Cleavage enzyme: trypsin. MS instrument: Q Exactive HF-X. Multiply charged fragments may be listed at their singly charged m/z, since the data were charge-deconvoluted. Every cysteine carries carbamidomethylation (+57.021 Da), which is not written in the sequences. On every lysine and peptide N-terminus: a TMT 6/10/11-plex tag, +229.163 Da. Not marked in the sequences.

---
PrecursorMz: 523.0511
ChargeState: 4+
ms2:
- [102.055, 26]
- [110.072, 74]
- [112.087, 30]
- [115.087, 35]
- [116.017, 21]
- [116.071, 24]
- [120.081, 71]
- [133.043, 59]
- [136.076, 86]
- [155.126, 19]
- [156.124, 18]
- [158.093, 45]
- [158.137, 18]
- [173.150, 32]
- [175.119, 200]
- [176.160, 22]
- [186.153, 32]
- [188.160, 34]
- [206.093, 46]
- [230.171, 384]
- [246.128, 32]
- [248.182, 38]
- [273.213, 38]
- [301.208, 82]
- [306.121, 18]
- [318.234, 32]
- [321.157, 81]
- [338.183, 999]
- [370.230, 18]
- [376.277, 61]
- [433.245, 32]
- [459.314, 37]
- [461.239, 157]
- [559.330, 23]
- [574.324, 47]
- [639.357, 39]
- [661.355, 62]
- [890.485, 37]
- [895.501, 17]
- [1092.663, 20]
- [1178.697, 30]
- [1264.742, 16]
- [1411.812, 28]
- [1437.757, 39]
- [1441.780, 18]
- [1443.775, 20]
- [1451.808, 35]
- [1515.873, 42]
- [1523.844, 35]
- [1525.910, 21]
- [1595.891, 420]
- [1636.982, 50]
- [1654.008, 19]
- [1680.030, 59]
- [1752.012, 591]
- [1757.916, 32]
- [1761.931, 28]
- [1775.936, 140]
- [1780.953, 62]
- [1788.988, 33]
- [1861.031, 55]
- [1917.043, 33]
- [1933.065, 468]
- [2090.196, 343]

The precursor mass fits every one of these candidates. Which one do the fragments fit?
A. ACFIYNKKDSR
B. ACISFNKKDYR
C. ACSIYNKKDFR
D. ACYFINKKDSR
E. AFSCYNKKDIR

Option B: ACISFNKKDYR.

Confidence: very high
Interpreted peaks: 112.087 (Imm-R-NH3), 120.081 (Imm-F), 133.043 (Imm-C(cam)), 136.076 (Imm-Y), 158.093 (y1-NH3), 175.119 (y1), 230.171 (intact tag), 273.213 (a1), 301.208 (b1), 321.157 (y2-NH3), 338.183 (y2), 433.245 (a2), 461.239 (b2), 574.324 (b3), 661.355 (b4), 1264.742 (y6-NH3), 1411.812 (y7-NH3), 1515.873 (y8), 1636.982 (b8), 1752.012 (b9), 1788.988 (y10)